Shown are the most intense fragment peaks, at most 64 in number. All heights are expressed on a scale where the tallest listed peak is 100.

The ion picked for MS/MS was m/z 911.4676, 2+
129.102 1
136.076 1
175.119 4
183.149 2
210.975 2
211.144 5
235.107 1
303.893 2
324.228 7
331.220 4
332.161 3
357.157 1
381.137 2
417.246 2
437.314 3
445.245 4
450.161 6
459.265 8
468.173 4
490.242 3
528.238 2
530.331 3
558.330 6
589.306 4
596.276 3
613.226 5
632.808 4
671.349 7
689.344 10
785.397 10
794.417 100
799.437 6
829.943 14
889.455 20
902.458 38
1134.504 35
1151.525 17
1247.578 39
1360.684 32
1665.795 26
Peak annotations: 136.076 imm. Y | 175.119 y1 | 183.149 internal PL-28 | 211.144 internal PL | 235.107 b2 | 324.228 internal PLL | 331.220 y2 | 332.161 b3 | 417.246 a4 | 437.314 internal PLLL | 445.245 b4 | 530.331 a5 | 558.330 b5 | 589.306 y4 | 632.808 y11^2 | 689.344 y12^2 | 794.417 y14^2 | 829.943 y15^2 | 902.458 precursor-18^2 | 1134.504 y10-17 | 1151.525 y10 | 1247.578 y11-17 | 1360.684 y12-17
Candidates:
#1 YAPLLLSTGTSEEERR [very high]
Mods: none
Chemical formula: C78H128N22O28
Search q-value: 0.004
Precursor neutral mass: 1820.921 Da

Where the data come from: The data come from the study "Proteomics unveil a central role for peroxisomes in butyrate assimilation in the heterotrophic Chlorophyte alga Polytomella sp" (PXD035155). Organism of origin: Polytomella sp. SAG 198.80. Recorded for this sample: strain: SAG 198.80; material: cells; medium: HAP medium with acetate (1 gC/L); time: exponential growth phase. Digestion was done with trypsin. MS instrument: Q Exactive HF.